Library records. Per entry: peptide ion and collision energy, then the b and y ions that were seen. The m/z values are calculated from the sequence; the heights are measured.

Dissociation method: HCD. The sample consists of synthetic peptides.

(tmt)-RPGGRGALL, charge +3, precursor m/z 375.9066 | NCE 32
132.1019 = 999 y1, 193.6393 = 519 b1^2+, 245.1860 = 160 y2, 370.7243 = 160 y8^2+, 386.2713 = 120 b1, 405.7484 = 80 b6^2+, 441.2670 = 160 b7^2+, 497.8090 = 80 b8^2+, 643.3886 = 120 y7, 740.4413 = 440 y8

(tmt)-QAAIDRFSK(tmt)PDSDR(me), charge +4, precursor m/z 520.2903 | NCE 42
120.0811 = 160 imm. F, 189.1346 = 999 y1, 302.1403 = 20 y5^2+, 358.2288 = 310 b1, 391.1936 = 599 y3, 429.2659 = 440 b2, 442.7612 = 120 b6^2+, 450.9158 = 280 y9^3+, 480.7692 = 130 y6^2+, 492.6293 = 20 b9^3+,
500.3030 = 599 b3, 506.2205 = 40 y4, 516.2954 = 50 b7^2+, 524.2852 = 190 y7^2+, 559.8114 = 20 b8^2+, 563.3226 = 180 b11^3+, 574.3109 = 60 y13^3+, 597.8195 = 270 y8^2+, 603.2733 = 280 y5, 613.3871 = 130 b4,
630.6755 = 220 b13^3+, 728.4140 = 210 b5, 825.4441 = 30 y12^2+, 860.9626 = 30 y13^2+

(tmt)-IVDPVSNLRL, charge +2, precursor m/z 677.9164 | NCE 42
132.1019 = 20 y1, 288.2030 = 60 y2, 343.2543 = 440 b1, 401.2871 = 40 y3, 442.3227 = 180 b2, 515.3300 = 20 y4, 557.3496 = 919 b3, 602.3621 = 30 y5, 612.3691 = 30 b9^2+, 654.4024 = 110 b4,
701.4304 = 10 y6, 753.4708 = 70 b5, 798.4832 = 999 y7, 840.5028 = 40 b6, 913.5101 = 30 y8, 954.5458 = 50 b7, 1012.5786 = 50 y9, 1067.6299 = 10 b8

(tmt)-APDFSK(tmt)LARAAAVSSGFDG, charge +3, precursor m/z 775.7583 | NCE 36
191.0663 = 470 y2, 301.2073 = 999 b1, 338.1347 = 176 y3, 482.1881 = 59 y5, 513.2870 = 823 b3, 552.8263 = 137 b6^2+, 569.2202 = 78 y6, 609.3683 = 176 b7^2+, 644.8869 = 118 b8^2+, 660.3555 = 78 b4,
722.9374 = 137 b9^2+, 793.9746 = 196 b11^2+, 829.4932 = 588 b12^2+, 879.0273 = 353 b13^2+, 906.9939 = 353 y16^2+, 922.5433 = 255 b14^2+, 966.0594 = 176 b15^2+, 994.5701 = 960 b16^2+, 1013.0338 = 411 y18^2+, 1068.1044 = 118 b17^2+

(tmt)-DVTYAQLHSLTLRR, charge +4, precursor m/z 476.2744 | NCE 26
175.1190 = 70 y1, 294.8471 = 100 y7^3+, 332.5418 = 90 y8^3+, 345.1971 = 50 b1, 373.2376 = 150 y6^2+, 375.2280 = 60 y9^3+, 398.9070 = 270 y10^3+, 441.7670 = 939 y7^2+, 444.2656 = 320 b2, 453.2615 = 190 y11^3+,
486.9440 = 30 y12^3+, 498.3091 = 959 y8^2+, 545.3132 = 679 b3, 562.3384 = 999 y9^2+, 576.6596 = 30 b13^3+, 579.3113 = 20 b8^2+, 597.8569 = 829 y10^2+, 679.3886 = 310 y11^2+, 708.3766 = 460 b4, 729.9124 = 30 y12^2+,
745.4679 = 10 y6, 779.4137 = 160 b5, 907.4723 = 110 b6, 1020.5563 = 30 b7

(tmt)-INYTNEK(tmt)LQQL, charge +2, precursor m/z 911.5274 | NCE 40
132.1019 = 40 y1, 260.1605 = 40 y2, 343.2543 = 979 b1, 457.2972 = 999 b2, 620.3605 = 430 b3, 661.3795 = 619 b7^2+, 717.9215 = 280 b8^2+, 721.4082 = 310 b4, 781.9507 = 330 b9^2+, 835.4511 = 360 b5,
858.5610 = 200 y5, 964.4937 = 490 b6, 987.6036 = 100 y6, 1101.6465 = 80 y7, 1202.6942 = 90 y8, 1321.7516 = 50 b7, 1479.8004 = 100 y10

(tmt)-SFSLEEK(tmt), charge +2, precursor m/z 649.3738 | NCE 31
317.2022 = 649 b1, 376.2757 = 809 y1, 464.2707 = 559 b2, 505.3183 = 829 y2, 551.3027 = 519 b3, 634.3609 = 999 y3, 664.3867 = 420 b4, 747.4450 = 360 y4, 793.4293 = 809 b5, 834.4770 = 659 y5,
922.4719 = 599 b6, 981.5454 = 679 y6

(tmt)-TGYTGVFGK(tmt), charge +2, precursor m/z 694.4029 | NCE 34
331.2179 = 749 b1, 376.2757 = 440 y1, 388.2393 = 559 b2, 433.2972 = 889 y2, 551.3027 = 609 b3, 580.3656 = 999 y3, 652.3503 = 350 b4, 679.4340 = 150 y4, 709.3718 = 500 b5, 736.4555 = 500 y5,
808.4402 = 450 b6, 837.5032 = 380 y6, 955.5087 = 170 b7, 1000.5665 = 110 y7, 1012.5301 = 70 b8, 1057.5880 = 270 y8

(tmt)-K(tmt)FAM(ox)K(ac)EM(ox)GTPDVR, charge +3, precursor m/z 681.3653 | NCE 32
175.1190 = 60 y1, 274.1874 = 999 y2, 294.2177 = 10 b1^2+, 367.7519 = 20 b2^2+, 403.2704 = 40 b3^2+, 476.7881 = 20 b4^2+, 486.2671 = 40 y4, 561.8409 = 30 b5^2+, 587.4281 = 10 b1, 626.3622 = 70 b6^2+,
644.3362 = 30 y6, 699.8799 = 20 b7^2+, 728.3906 = 30 b8^2+, 778.9145 = 50 b9^2+, 791.3716 = 10 y7, 805.5336 = 10 b3, 884.9543 = 120 b11^2+

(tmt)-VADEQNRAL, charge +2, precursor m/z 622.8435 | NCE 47
132.1019 = 70 y1, 203.1390 = 50 y2, 329.2386 = 569 b1, 359.2401 = 90 y3, 400.2757 = 290 b2, 473.2831 = 60 y4, 515.3027 = 999 b3, 521.7776 = 30 b7^2+, 601.3416 = 190 y5, 644.3453 = 410 b4,
730.3842 = 519 y6, 772.4039 = 170 b5, 845.4112 = 50 y7, 886.4468 = 140 b6, 916.4483 = 160 y8